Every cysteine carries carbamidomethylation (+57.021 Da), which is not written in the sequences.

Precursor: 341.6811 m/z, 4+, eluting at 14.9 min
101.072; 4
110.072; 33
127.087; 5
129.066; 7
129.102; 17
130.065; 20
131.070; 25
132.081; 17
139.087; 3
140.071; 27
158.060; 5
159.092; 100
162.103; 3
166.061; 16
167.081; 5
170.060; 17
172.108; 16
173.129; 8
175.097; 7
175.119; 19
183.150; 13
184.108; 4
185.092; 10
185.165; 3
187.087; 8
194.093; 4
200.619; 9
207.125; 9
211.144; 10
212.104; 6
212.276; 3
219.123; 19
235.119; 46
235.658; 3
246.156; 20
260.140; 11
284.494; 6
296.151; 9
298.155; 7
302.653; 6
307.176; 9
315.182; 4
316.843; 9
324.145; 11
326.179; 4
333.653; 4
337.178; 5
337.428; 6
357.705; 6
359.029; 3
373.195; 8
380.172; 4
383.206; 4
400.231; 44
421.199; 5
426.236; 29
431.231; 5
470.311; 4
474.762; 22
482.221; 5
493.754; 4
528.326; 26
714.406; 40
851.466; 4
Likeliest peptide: QTWPHWKGPAR
Posterior probability: 99%
Mods: none | Chemical formula: C64H90N20O14 | Calculated mass: 1362.6945 Da | Explained intensity: 60% | Bonds covered: 8 of 10 | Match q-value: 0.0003 | Residues whose order the peaks leave open: Q1-W3
Assignments: immonium W 159.09 | int. PH 235.12 | y(4) 400.23 | y(6) 714.41 | immonium H 110.07 | y(7)^2 426.24 | y(5) 528.33 | y(8)^2 474.76 | y(2) 246.16 | y(1) 175.12 | y(3)^2 172.11 | int. HW 324.15 | y(8)^3 316.84 | y(4)^2 200.62 | int. PH-28 207.13 | int. HW-28 296.15 | y(6)^2 357.71 | prec-17^4 337.43 | b(2)-18 212.10 | y(7)^3 284.49 | int. WPH 421.20 | prec-18^4 337.18 | y(4)-17 383.21 | y(7) 851.47 | int. WK 315.18 | y(3)-17 326.18 | a(1) 101.07

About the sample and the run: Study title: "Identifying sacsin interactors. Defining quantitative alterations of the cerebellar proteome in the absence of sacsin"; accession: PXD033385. Species listed for the study: Homo sapiens and Mus musculus. Sample conditions: strain: SH-SY5Y; material: SH-SY5Y cells differentiated into neurons; genotype: wild type; treatment: anti-sacsin immunoprecipitation; extract: sacsin immunoprecipitation eluate; method: Q Exactive HF. Protease for the digest: trypsin. Fragmentation method: HCD.